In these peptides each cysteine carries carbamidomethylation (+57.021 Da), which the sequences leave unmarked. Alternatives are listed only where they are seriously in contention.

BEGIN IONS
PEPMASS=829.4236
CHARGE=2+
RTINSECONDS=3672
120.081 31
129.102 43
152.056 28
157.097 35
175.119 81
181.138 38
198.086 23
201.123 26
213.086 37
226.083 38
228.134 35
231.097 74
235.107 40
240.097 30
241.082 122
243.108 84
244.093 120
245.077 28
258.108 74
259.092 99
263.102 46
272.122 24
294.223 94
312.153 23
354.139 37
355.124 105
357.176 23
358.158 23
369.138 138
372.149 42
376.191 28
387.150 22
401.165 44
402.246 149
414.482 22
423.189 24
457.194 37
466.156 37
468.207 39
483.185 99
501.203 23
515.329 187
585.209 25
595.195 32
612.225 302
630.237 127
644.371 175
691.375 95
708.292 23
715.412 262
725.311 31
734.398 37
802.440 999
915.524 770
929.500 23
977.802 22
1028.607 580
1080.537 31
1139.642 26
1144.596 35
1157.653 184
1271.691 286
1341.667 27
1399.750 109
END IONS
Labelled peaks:
175.119,y1
201.123,int LS
226.083,int NE-H2O
228.134,int LGG
231.097,a2
240.097,int EQ-H2O
241.082,b2-H2O
243.108,int QN
244.093,int NE
258.108,int EQ
259.092,b2
354.139,int EQN-H2O
357.176,int NEL
369.138,b3-H2O
372.149,int EQN
387.150,b3
402.246,y4
483.185,b4-H2O
515.329,y5
612.225,b5-H2O
630.237,b5
644.371,y6
691.375,y13-H2O²⁺
715.412,y7
725.311,b6-H2O
802.440,y8
915.524,y9
1028.607,y10
1139.642,y11-H2O
1157.653,y11
1271.691,y12
1399.750,y13
Peptide call: EEQNELLSAELGGLR
Probability: 0.99
Intensity explained: 83% | Observed mass: 1656.833 Da

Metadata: Sample: Homo sapiens. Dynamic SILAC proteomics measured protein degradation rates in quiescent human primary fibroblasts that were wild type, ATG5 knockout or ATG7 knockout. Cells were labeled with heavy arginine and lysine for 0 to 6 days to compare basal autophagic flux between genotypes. Sample details: strain: HCA2-hTert; material: primary fibroblasts; genotype: wild type; treatment: heavy SILAC labeling (13C6 Arg, 13C6 Lys); time: 4 days of labeling; medium: SILAC MEM with 15% dialyzed FBS; setting: confluent quiescent culture; fraction: 2. Fragmentation | HCD.